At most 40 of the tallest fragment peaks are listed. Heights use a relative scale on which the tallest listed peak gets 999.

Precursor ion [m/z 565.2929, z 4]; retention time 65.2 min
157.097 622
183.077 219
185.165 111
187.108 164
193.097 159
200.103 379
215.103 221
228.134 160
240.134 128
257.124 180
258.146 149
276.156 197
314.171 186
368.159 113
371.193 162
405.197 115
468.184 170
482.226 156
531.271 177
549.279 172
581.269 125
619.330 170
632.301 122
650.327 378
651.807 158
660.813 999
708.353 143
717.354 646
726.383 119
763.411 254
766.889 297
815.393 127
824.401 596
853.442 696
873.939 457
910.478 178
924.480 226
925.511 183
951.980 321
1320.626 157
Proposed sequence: GVAQGVVDVLGSDHAPHTLEEK
Confidence: firm, 99%
Not ruled out: none
PTMs: none
Formula: C97H156N28O34
Monoisotopic mass: 2257.1339 Da
Mass error: +3.8 ppm
Cleavages seen: 15 of 21
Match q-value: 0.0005
Order not shown by the fragments: G1-V2, G5-V6, S12-D13, P16-H17, T18-L19, E21-K22
Matched peaks: 276.16 [y2], 405.20 [y3], 619.33 [y5], 853.44 [y7], 924.48 [y8], 531.27 [y9²⁺], 632.30 [y11²⁺], 1320.63 [y12], 660.81 [y12²⁺], 717.35 [y13²⁺], 766.89 [y14²⁺], 824.40 [y15²⁺], 873.94 [y16²⁺], 951.98 [y18²⁺], 157.10 [b2], 228.13 [b3], 726.38 [b8], 258.15 [y2-H2O], 651.81 [y12-H2O²⁺], 708.35 [y13-H2O²⁺], 815.39 [y15-H2O²⁺], 187.11 [VD-CO internal], 200.10 [AQ internal], 215.10 [VD internal], 257.12 [AQG internal], 314.17 [VVD internal], 371.19 [GVVD internal]

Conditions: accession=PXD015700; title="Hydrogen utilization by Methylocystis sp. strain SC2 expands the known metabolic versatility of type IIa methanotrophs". The sample analysed here came from Methylocystis hydrogenophila. Sample details: strain: SC2; material: cells. Proteolysis: trypsin. Mass spectrometer used: Q Exactive.